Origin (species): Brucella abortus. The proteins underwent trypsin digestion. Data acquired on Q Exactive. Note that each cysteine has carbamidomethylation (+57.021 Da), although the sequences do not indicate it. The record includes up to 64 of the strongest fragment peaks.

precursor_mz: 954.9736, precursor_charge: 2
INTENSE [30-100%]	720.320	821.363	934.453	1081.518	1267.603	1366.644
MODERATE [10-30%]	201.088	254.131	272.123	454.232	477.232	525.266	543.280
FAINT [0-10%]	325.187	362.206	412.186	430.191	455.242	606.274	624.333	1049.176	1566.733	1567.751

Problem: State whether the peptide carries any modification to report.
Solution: No modification to report.

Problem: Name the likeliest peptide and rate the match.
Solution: EAAASLVWFLTNEDSQK
Assignment confidence: near certain, 99%

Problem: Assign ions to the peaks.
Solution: 362.206 [y3] | 477.232 [y4] | 606.274 [y5] | 720.320 [y6] | 821.363 [y7] | 934.453 [y8] | 1081.518 [y9] | 1267.603 [y10] | 1366.644 [y11] | 201.088 [b2] | 272.123 [b3] | 430.191 [b5] | 543.280 [b6] | 412.186 [b5-H2O] | 525.266 [b6-H2O] | 624.333 [b7-H2O]

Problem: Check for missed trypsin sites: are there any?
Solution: Count: 0.

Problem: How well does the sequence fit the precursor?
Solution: The calculated m/z is 954.9705, so the error is +3.2 ppm.

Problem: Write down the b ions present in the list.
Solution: b2, b3, b5 and b6.